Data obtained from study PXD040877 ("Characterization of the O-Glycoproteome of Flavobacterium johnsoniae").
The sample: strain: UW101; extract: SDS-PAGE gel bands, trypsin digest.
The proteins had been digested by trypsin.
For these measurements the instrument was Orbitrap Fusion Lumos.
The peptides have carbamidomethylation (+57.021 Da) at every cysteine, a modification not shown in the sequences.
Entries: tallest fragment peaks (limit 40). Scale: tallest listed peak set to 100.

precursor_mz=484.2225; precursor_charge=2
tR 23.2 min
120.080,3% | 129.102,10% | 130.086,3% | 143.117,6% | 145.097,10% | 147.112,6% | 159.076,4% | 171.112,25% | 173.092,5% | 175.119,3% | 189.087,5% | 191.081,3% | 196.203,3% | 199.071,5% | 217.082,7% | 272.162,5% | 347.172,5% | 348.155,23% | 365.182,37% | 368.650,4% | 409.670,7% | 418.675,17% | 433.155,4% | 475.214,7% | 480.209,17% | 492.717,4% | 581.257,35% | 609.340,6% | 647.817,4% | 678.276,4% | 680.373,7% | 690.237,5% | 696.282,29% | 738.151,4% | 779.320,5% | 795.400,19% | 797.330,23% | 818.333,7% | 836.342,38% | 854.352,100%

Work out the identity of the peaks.
y1 = 147.11, y2 = 365.18, y3 = 480.21, y4 = 581.26, y5 = 696.28, y6 = 797.33, y7 = 854.35, b2 = 171.11, b3 = 272.16, y1-H2O = 129.10, y1-NH3 = 130.09, y2-H2O = 347.17, y2-NH3 = 348.16, y5-H2O = 678.28, y6-H2O = 779.32, y7-H2O = 836.34, y7-H2O 2+ = 418.68, a2 = 143.12, precursor-H2O 2+ = 475.21, internal GT = 159.08, internal TD-CO = 189.09, internal TD-H2O = 199.07, internal TD = 217.08, internal TDTD = 433.16

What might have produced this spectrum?
IGTDTDW[Dioxidation]K
Match probability: 90%

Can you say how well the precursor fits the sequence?
The m/z calculates to 484.2220, so the error is +1.0 ppm.

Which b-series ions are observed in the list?
b2 and b3.

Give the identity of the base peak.
The m/z 854.352 peak is y7, meaning the last 7 residues (GTDTDWK), charge 1+.